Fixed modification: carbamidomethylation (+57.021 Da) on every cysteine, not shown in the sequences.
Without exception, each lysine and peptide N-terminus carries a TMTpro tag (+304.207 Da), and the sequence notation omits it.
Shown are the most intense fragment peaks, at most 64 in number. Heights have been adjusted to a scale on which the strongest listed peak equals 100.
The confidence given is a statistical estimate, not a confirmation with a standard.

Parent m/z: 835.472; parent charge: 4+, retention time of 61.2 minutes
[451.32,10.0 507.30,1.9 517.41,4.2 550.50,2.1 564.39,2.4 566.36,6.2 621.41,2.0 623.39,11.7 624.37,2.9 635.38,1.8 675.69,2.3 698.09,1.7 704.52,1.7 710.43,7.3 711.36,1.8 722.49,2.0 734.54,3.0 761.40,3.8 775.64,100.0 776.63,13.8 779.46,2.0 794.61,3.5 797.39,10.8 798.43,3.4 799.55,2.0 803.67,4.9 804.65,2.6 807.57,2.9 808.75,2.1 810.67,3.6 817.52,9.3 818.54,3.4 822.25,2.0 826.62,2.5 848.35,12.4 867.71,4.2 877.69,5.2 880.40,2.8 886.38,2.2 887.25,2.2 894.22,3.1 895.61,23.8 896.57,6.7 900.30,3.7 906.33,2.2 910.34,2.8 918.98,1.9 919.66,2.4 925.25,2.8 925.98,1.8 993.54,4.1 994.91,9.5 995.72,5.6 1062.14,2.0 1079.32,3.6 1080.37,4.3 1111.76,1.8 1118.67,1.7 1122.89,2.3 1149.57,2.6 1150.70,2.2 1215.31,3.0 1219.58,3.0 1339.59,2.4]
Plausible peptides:
#1 QGSLINSLKPSGPTPASGQLSSGDK 0.99
PTMs: only the fixed ones
Bonds covered: 10 of 24
Protein: Nuclear pore complex protein Nup214 (NUP214, P35658)
Species: Homo sapiens
Measured neutral mass: 3337.859 Da
Order taken from the database: Q1-K9, P10-T14, P15-A16, G18-Q19
Fragment matches: y1 (451.32), y2 (566.36), y3 (623.39), y3 M+1 (624.37), y4 (710.43), y4 M+1 (711.36), b9^2 (775.64), y5 (797.39), y5 M+1 (798.43), y16^2 (895.61), b14^2 (994.91), b16^2 (1079.32), b17^2 (1122.89), b19^2 (1215.31)

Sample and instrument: This sample is of Homo sapiens origin. Recorded for this sample: material: retina (macular punch inferior to fovea); mixed in multiplex: post-mortem interval 12 h and 18 h, 7 donors; fraction: high pH fraction 33% acetonitrile. The protease here was trypsin. These are CID spectra acquired on Orbitrap Eclipse. The fragment scans are low resolution (about ±0.5 m/z).